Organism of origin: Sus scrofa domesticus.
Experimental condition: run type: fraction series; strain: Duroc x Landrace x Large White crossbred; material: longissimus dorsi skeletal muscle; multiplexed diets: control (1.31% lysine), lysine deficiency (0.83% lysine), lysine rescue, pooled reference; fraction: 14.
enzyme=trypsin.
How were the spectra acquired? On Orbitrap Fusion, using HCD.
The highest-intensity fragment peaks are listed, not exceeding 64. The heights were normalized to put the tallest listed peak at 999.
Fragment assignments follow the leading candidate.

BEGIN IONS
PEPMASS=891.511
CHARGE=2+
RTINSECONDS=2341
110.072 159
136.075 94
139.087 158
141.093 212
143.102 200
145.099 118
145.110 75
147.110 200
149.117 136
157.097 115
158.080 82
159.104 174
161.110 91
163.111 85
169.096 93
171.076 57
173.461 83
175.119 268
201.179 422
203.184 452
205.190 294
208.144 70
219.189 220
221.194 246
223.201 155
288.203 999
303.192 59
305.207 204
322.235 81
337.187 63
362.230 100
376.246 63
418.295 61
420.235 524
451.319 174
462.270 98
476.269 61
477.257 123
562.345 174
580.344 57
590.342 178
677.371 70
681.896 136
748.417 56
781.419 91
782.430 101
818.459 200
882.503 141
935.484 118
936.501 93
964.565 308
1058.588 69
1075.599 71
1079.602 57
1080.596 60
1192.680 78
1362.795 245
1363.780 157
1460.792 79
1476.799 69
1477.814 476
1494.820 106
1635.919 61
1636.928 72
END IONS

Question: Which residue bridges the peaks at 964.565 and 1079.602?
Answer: Observed 115.037, residue mass 115.027, matched to aspartate (D).

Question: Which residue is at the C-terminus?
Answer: Arginine, symbol R.

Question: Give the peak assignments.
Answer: 175.12 y(1) +R, 288.20 y(2) +L, 964.57 y(5) +K(itraq8)ED, 1079.60 y(6) +D, 1192.68 y(7) +I, 1362.80 y(9) +GI, 681.90 y(9) 2+, 420.24 b(1) +(itraq8)-D, 477.26 b(2) +G, 590.34 b(3) +I, 818.46 b(5) +ID, 1494.82 b(8) +K(itraq8)ED, 1476.80 b(8)-H2O, 1477.81 b(8)-NH3, 562.35 a(3), 882.50 prec-H2O 2+, 677.37 int. DK(itraq8)E, 1080.60 y(6) isotope

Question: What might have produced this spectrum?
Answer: (itraq8)-DGIIDK(itraq8)EDLR (prob. 0.99)

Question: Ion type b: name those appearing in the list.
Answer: b1, b2, b3, b5 and b8.

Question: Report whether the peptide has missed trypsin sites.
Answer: 1 left uncut: after K6.

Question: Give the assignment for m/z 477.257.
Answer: The peak at m/z 477.257 is the ion b(2), which here means the first 2 residues (DG), charge 1+.